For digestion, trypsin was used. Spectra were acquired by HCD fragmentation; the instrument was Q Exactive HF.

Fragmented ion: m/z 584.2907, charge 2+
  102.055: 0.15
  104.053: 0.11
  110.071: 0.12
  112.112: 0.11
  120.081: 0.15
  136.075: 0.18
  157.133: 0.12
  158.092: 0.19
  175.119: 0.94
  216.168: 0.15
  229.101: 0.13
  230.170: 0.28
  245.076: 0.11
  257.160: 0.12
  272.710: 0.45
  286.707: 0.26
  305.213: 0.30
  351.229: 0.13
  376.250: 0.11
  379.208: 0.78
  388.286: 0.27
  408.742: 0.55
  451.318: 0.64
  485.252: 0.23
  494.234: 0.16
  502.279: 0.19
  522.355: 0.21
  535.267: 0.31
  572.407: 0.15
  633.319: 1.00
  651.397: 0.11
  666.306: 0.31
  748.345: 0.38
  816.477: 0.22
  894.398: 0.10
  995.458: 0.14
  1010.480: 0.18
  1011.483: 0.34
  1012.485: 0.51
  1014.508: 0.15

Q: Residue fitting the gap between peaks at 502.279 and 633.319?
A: Gap: 131.040 | Match: methionine (M) | Residue mass: 131.040

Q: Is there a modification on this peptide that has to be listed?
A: Yes. Reportable: a TMTpro tag on the N-terminus.

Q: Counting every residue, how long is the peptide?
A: Residues: 7.

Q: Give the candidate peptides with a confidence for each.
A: (+304.21)-DDMPMVR (90%)

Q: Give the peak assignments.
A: immonium M 104.053, y1-17 158.092, y1 175.119, y2-17 257.160, intact tag 305.213, y4-17 485.252, y4 502.279, b2 535.267, y5 633.319, b3 666.306, y6 748.345, b5 894.398

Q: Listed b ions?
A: b2, b3 and b5.

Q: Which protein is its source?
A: Serine/threonine-protein phosphatase 2A 65 kDa regulatory subunit A alpha isoform (PP2AA1, Q38845), residues 174 to 180 (other genes whose proteins hold it: 5).